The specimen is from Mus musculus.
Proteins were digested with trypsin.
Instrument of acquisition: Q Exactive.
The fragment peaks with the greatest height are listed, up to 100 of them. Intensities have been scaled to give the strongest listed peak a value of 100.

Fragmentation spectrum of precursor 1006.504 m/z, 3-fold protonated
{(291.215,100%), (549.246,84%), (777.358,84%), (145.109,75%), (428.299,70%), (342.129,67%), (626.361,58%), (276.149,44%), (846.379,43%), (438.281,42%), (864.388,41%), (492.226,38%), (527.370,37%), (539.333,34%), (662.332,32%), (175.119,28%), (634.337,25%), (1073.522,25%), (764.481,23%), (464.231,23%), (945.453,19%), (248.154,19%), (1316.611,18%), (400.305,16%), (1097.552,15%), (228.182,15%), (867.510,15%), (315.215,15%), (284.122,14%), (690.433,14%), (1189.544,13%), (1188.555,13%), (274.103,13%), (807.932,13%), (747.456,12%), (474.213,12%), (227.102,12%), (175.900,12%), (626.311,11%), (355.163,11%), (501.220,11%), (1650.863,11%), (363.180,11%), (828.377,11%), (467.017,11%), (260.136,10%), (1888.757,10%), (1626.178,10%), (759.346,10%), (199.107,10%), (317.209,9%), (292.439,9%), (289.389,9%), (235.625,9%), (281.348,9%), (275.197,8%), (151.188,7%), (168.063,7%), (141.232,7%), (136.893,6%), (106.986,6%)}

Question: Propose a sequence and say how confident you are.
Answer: (itraq4)-MSEGIDSVPEDVSGTK(itraq4)DDQISTFK(itraq4) (99%)

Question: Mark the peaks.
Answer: intact tag 145.11; internal PE-CO 199.11; internal PE 227.10; a1 248.15; internal SEG 274.10; b1 276.15; y1 291.22; internal PED 342.13; b2 363.18; y2 438.28; a3 464.23; b3-H2O 474.21; b3 492.23; y3 539.33; b4 549.25; y4 626.36; a5 634.34; b5 662.33; b6-H2O 759.35; b6 777.36; y12 2+ 807.93; b7-H2O 846.38; b7 864.39; y6 867.51; b8-H2O 945.45; y8 1097.55; b10 1189.54

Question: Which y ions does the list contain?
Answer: y1, y2, y3, y4, y6, y8 and y12.

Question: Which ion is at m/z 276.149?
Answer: m/z 276.149 is labelled b1, which refers to the first residue (M), charge 1+.

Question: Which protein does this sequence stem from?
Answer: Fibrous sheath CABYR-binding protein (Fscb, A1EGX6), residues 1040 to 1063.

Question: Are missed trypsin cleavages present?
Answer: 1 in total, after K16.